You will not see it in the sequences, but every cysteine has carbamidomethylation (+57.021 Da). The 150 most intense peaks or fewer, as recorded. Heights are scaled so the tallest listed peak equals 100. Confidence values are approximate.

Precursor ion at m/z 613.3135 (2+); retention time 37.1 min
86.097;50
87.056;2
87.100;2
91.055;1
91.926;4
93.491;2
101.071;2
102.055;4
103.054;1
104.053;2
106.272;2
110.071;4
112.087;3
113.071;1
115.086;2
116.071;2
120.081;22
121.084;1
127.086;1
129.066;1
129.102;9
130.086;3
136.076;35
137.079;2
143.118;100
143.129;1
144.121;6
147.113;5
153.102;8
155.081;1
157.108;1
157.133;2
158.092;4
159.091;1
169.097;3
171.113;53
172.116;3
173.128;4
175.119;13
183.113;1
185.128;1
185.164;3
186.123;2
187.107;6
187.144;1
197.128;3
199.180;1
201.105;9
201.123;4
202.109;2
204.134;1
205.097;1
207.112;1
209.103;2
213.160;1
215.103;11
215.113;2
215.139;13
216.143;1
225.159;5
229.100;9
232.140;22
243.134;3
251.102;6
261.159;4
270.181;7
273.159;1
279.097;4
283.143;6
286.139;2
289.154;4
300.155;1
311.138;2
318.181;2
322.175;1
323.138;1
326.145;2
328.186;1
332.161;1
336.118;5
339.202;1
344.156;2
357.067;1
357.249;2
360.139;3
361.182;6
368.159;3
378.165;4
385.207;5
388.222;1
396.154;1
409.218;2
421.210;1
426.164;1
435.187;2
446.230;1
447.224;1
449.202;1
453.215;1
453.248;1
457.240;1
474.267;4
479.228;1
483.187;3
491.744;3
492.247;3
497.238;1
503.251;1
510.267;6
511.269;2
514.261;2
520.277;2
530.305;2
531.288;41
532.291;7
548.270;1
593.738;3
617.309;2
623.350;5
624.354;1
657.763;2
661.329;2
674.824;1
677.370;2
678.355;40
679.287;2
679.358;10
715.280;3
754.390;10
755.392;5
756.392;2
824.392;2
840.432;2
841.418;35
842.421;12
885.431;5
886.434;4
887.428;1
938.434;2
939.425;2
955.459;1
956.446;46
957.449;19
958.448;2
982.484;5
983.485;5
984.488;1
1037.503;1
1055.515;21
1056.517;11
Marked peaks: 175.119 [y1 +R] | 232.140 [y2 +G] | 361.182 [y3 +Q[+0.9840]] | 474.267 [y4 +L] | 531.288 [y5 +G] | 678.355 [y6 +F] | 841.418 [y7 +Y] | 421.210 [y7++] | 956.446 [y8 +D] | 1055.515 [y9 +V] | 171.113 [b2 +GI] | 270.181 [b3 +V] | 385.207 [b4 +D] | 548.270 [b5 +Y] | 157.108 [y1-H2O] | 158.092 [y1-NH3] | 215.113 [y2-NH3] | 344.156 [y3-NH3] | 457.240 [y4-NH3] | 514.261 [y5-NH3] | 661.329 [y6-NH3] | 824.392 [y7-NH3] | 938.434 [y8-H2O] | 939.425 [y8-NH3] | 1037.503 [y9-H2O] | 153.102 [b2-H2O] | 143.118 [a2] | 520.277 [a5] | 185.164 [internal-IV-CO] | 187.107 [internal-VD-CO] | 205.097 [internal-FG] | 213.160 [internal-IV] | 215.103 [internal-VD] | 215.139 [internal-LQ[+0.9840]-CO] | 243.134 [internal-LQ[+0.9840]] | 251.102 [internal-DY-CO] | 279.097 [internal-DY] | 283.143 [internal-YF-CO] | 300.155 [internal-GLQ[+0.9840]] | 311.138 [internal-YF] | 318.181 [internal-FGL] | 328.186 [internal-IVD] | 368.159 [internal-YFG] | 378.165 [internal-VDY] | 426.164 [internal-DYF] | 447.224 [internal-FGLQ[+0.9840]] | 483.187 [internal-DYFG] | 86.097 [imm L/I] | 112.087 [imm R-NH3] | 120.081 [imm F] | 136.076 [imm Y] | 87.100 [imm L/I isotope] | 121.084 [imm F isotope] | 137.079 [imm Y isotope] | 144.121 [a2 isotope] | 172.116 [b2 isotope] | 216.143 [internal-LQ[+0.9840]-CO isotope] | 532.291 [y5 isotope] | 679.358 [y6 isotope] | 842.421 [y7 isotope] | 957.449 [y8 isotope] | 958.448 [y8 2nd isotope] | 1056.517 [y9 isotope]
Peptide: GIVDYFGLQ[+0.9840]GR
Certainty: 99%
Modified residues: deamidation on Q9; Molecular formula: C56H84N14O17; Calculated mass: 1224.6139 Da; Explained intensity: 75%; Backbone bonds with an ion: 9 of 10; Organism: Coprothermobacter proteolyticus; Order not shown by the fragments: G1-I2

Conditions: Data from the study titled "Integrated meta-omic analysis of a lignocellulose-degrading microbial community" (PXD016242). Recorded for this sample: organism: SEM1b microbial consortium (Ruminiclostridium thermocellum, Coprothermobacter proteolyticus, Methanothermobacter thermautotrophicus and others); material: cells from culture; medium: spruce cellulose medium; time: 13 h. Protease: trypsin. Mass spectrometer: Q Exactive. Fragmentation method: HCD.